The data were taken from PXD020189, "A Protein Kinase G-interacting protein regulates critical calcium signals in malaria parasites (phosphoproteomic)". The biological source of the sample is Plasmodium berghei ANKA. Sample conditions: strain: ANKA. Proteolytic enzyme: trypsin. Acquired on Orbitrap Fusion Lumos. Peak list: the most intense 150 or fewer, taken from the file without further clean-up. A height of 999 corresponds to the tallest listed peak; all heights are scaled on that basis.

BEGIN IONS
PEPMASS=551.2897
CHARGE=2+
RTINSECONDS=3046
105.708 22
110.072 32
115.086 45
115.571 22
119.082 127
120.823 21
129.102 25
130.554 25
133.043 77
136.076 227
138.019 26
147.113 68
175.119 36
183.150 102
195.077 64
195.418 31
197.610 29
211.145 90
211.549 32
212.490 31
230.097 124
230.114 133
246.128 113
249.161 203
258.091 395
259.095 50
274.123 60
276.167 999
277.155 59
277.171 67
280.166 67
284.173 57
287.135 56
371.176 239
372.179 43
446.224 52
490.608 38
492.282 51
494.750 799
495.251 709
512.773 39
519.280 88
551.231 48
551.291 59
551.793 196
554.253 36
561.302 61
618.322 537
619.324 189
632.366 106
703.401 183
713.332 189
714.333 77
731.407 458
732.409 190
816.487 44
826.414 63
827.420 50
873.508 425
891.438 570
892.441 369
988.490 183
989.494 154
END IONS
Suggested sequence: IPC[Carbamidomethyl]IGGIDTR
Confidence in the match: almost certain
Chemical formula: C46H80N14O15S; Calculated mass: 1100.5648 Da; Precursor error: +0.0 ppm; Matched intensity: 70%; Backbone bonds with an ion: 7 of 9; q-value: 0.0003; Taxon: Plasmodium berghei; Neutral mass: 1100.565 Da; Residues whose order the peaks leave open: G6-D8
Fragment assignments:
ion	m/z
y1	175.119
y2	276.167
y5	561.302
y6	618.322
y7	731.407
y8	891.438
y8++	446.224
y9	988.490
y9++	494.750
b2	211.145
b3	371.176
b8	826.414
a2	183.150
p++	551.291
int. PC[Carbamidomethyl]-CO	230.097
int. C[Carbamidomethyl]I-CO	246.128
int. PC[Carbamidomethyl]	258.091
int. C[Carbamidomethyl]I	274.123
C(cam) immonium	133.043
int. PC[Carbamidomethyl] 13C	259.095
y2 13C	277.171
b3 13C	372.179
y9++ 13C	495.251
y6 13C	619.324
y7 13C	732.409
b8 13C	827.420
y8 13C	892.441
y9 13C	989.494